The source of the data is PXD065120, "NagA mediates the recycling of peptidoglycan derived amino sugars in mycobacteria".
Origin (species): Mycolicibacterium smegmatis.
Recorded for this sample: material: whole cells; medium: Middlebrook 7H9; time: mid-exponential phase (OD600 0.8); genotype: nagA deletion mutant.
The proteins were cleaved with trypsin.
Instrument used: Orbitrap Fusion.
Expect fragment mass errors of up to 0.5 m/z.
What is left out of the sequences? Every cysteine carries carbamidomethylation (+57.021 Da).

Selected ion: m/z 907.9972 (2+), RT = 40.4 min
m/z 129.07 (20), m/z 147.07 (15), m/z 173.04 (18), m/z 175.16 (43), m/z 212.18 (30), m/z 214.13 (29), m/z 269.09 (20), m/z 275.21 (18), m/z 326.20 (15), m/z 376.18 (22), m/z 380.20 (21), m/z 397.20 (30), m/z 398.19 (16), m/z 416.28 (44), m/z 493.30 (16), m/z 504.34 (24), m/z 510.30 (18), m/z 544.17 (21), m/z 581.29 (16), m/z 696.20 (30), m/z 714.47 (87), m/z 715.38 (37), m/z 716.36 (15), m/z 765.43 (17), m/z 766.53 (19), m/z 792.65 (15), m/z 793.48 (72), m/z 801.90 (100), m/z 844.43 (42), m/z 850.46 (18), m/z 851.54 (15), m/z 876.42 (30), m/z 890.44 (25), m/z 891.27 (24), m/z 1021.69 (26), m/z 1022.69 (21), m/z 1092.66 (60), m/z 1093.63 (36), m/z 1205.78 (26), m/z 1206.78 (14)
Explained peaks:
y1 147.07
y3 275.21
y4 376.18
y6 504.34
y8 714.47
y9 851.54
y11 1021.69
y12 1092.66
y13 1205.78
y16²⁺ 696.20
y18²⁺ 801.90
b2 214.13
y1-H2O 129.07
y18-H2O²⁺ 792.65
a4 397.20
a9 766.53
b10-NH3 or y10-H2O 890.44
y8 isotope 715.38
y11 isotope 1022.69
y12 isotope 1093.63
y13 isotope 1206.78
Suggested sequence: VNPNGGAIALGHPLGATGAK (0.99)
Mods: none; Calculated monoisotopic mass: 1813.9799 Da; Precursor mass error: -0.0 ppm; Protein match: Acetyl-CoA acetyltransferase (MSMEG_6008, A0R4Z5); Observed mass: 1813.980 Da